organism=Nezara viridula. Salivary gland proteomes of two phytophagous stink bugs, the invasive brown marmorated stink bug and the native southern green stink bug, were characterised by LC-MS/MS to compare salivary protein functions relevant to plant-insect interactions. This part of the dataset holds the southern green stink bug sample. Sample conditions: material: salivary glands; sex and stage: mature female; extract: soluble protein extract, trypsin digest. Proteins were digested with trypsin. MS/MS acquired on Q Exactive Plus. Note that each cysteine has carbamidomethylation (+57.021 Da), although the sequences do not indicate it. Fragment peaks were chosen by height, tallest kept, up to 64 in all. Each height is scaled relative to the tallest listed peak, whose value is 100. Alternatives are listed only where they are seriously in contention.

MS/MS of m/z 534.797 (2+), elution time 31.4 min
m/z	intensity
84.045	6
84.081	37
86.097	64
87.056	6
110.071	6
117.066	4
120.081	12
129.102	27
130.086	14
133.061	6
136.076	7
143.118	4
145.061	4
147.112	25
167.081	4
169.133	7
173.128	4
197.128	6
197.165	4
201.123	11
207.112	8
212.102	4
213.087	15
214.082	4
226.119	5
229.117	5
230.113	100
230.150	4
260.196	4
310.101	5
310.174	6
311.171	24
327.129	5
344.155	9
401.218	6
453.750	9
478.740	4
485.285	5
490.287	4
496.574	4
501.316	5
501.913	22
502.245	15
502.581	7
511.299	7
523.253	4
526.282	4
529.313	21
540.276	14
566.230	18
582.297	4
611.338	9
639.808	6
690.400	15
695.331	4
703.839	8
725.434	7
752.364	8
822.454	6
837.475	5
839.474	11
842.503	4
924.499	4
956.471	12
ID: KTWLPVNPN
Conf.: firm
Molecular formula: C50H77N13O13; Share of listed intensity explained: 51%; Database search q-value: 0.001; Protein match: alpha-glucosidase (NEZAVI_LOCUS11507, A0A9P0MRX4); Measured neutral mass: 1067.579 Da
Assignments: 230.113 is y2, 86.097 is imm L/I, 84.081 is imm K-NH3, 311.171 is internal PVN, 529.313 is b4, 213.087 is y2-NH3, 540.276 is y5, 839.474 is b7, 344.155 is y3, 725.434 is b6, 511.299 is b4-H2O, 133.061 is y1, 822.454 is b7-NH3, 401.218 is internal TWL, 87.056 is imm N, 327.129 is y3-NH3, 501.316 is a4, 212.102 is y2-H2O, 523.253 is y5-NH3, 230.150 is b2, 526.282 is parent-NH3^2+